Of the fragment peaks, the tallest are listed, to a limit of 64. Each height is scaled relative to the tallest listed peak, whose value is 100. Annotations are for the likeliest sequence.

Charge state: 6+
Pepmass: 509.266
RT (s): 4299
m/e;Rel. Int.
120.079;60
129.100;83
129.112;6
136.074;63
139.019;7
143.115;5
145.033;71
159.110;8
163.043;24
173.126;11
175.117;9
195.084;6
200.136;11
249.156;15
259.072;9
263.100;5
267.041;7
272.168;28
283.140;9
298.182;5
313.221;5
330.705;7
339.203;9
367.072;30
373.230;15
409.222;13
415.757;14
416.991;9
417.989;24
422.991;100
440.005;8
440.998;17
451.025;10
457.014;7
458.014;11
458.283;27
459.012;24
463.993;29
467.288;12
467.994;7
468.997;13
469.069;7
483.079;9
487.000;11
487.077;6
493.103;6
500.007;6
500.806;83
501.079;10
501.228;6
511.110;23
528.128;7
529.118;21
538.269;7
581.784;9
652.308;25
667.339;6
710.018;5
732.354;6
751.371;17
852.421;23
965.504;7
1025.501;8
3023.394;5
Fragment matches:
175.117  y1 +R
272.168  y2 +P
409.222  y3 +H
538.269  y4 +E
652.308  y5 +N
751.371  y6 +V
852.421  y7 +T
965.504  y8 +L
200.136  b2 +AK
313.221  b3 +L
120.079  immonium F
129.112  immonium R
136.074  immonium Y
Putative IDs: {"AKLYFDSVGHYSRPDVLHLTVNEHPR": "90%"}
PTMs: none; Molecular formula: C138H208N40O39; Monoisotopic mass: 3049.5522 Da; Intensity explained: 24%

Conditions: The specimen is from Arabidopsis thaliana. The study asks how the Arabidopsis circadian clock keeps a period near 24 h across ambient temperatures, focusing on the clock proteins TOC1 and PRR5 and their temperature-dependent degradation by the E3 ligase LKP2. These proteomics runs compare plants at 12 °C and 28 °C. The enzyme used for digestion was trypsin. Recorded with HCD fragmentation (instrument: Orbitrap Exploris 480).